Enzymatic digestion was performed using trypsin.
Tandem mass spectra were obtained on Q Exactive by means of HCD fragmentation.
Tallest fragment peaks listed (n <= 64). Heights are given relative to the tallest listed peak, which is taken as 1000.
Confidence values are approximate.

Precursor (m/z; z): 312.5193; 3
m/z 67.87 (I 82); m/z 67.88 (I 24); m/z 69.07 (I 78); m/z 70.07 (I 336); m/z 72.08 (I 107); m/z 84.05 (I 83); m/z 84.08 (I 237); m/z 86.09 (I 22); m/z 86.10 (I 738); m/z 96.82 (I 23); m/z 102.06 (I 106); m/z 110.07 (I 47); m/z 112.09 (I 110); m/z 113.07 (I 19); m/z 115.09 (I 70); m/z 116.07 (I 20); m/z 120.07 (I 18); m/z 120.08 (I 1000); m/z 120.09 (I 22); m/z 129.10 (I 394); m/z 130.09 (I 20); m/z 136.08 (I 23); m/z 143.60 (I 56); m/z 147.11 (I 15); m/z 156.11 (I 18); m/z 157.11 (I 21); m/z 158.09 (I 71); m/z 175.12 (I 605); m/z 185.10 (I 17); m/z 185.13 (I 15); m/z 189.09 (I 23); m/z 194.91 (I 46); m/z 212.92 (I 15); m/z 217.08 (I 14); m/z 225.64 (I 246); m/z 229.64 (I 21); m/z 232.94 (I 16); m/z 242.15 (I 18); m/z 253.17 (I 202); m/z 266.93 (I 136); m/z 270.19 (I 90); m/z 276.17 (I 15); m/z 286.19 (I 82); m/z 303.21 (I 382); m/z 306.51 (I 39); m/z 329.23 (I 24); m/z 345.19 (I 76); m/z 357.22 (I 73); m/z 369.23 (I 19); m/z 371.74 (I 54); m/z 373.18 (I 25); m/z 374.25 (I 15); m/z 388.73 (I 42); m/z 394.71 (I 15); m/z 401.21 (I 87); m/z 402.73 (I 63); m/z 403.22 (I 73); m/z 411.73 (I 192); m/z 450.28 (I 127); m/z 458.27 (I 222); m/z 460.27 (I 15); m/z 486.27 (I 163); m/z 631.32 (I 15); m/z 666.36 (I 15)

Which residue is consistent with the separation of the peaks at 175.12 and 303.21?
Spacing 128.09 -> lysine (K), residue mass 128.09.

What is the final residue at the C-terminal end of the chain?
It is arginine (R).

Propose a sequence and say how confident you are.
IRSEFKR - firm, 99%

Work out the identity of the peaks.
84.05 immonium E-H2O; 84.08 immonium K-NH3; 86.10 immonium L/I; 102.06 immonium E; 112.09 immonium R-NH3; 120.08 immonium F; 143.60 y2-NH3^2+; 157.11 y1-H2O; 158.09 y1-NH3; 175.12 y1; 189.09 internal SE-CO; 217.08 internal SE; 225.64 y3^2+; 253.17 b2-NH3; 270.19 b2; 276.17 internal FK; 286.19 y2-NH3; 303.21 y2; 306.51 precursor-H2O^3+; 329.23 a3; 357.22 b3; 373.18 internal RSE; 402.73 y6-H2O^2+; 403.22 y6-NH3^2+; 411.73 y6^2+; 450.28 y3; 458.27 a4; 486.27 b4; 666.36 y5

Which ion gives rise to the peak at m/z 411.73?
m/z 411.73 is due to y6^2+, that is, the last 6 residues (RSEFKR), charge 2+.

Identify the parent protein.
Annexin A2 (ANXA2, P07355), residues 303 to 309 (other genes whose proteins hold it: 1).

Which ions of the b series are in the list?
b2, b3 and b4.